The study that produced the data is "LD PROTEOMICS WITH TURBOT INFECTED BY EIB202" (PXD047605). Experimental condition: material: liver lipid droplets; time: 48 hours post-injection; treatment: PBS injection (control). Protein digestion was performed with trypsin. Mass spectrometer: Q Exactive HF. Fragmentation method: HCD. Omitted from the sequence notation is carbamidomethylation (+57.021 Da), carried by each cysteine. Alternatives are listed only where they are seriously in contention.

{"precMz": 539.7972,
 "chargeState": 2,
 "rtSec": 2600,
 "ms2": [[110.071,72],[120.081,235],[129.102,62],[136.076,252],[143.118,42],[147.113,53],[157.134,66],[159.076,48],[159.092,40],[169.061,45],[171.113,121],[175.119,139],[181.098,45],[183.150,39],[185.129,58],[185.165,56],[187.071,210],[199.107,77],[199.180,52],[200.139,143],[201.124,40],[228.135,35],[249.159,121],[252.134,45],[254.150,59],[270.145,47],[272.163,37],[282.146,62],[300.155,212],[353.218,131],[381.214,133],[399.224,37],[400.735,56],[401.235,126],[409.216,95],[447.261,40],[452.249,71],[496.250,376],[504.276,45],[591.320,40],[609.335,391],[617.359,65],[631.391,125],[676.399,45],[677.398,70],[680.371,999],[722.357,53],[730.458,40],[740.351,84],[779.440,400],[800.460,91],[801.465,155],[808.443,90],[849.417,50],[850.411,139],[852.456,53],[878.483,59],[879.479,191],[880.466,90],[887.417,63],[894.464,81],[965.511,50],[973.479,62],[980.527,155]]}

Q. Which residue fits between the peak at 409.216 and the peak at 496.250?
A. The interval measures 87.034 and matches serine (S), residue mass 87.032.

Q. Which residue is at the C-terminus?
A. Arginine, symbol R.

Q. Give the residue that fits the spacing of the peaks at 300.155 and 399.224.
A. The step is 99.069; valine (V) has residue mass 99.068 and matches it.

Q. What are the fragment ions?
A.
  680.371 y6
  779.440 y7
  609.335 y5
  496.250 y4
  120.081 Imm-F
  300.155 b3
  187.071 b2
  175.119 y1
  381.214 b4-H2O
  171.113 int(GL)
  409.216 y3
  452.249 b5-H2O
  282.146 b3-H2O
  159.076 a2
  169.061 b2-H2O
  143.118 int(GL-CO)
  201.124 int(IS)
  591.320 y5-H2O
  272.163 a3
  399.224 b4

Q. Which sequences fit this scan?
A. EGLVAISSFR
ID confidence: 99%
Another precursor seems to contribute: LANYLETVR, 2+, precursor 539.80. Ions: b2 185.129, y4 504.276, y5 617.359, y7 894.464, y8 965.511